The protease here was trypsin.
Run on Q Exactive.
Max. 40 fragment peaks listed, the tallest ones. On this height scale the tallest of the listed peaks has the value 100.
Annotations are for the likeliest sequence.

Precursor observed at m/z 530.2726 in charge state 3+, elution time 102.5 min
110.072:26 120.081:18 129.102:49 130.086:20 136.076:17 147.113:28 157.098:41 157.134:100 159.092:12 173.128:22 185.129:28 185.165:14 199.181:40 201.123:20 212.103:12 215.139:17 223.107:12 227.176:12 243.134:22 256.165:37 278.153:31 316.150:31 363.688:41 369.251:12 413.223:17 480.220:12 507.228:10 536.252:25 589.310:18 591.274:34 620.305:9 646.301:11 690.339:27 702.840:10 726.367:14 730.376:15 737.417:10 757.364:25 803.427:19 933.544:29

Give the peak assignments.
y(1) at 147.113 | y(2) at 278.153 | y(4) at 507.228 | y(5) at 620.305 | y(6) at 757.364 | y(10)^2 at 646.301 | y(11)^2 at 702.840 | b(2) at 185.129 | y(1)-H2O at 129.102 | y(1)-NH3 at 130.086 | a(2) at 157.134 | internal HLND at 480.220 | immonium H at 110.072 | immonium Y at 136.076

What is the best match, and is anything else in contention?
AIIEEYLHLNDMK (99%)

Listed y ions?
y1, y2, y4, y5, y6, y10 and y11.

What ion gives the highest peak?
The peak at m/z 157.134 is a(2): the first 2 residues (AI), charge 1+, minus CO.

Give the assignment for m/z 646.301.
For m/z 646.301, the assignment is y(10)^2: the last 10 residues (EEYLHLNDMK), charge 2+.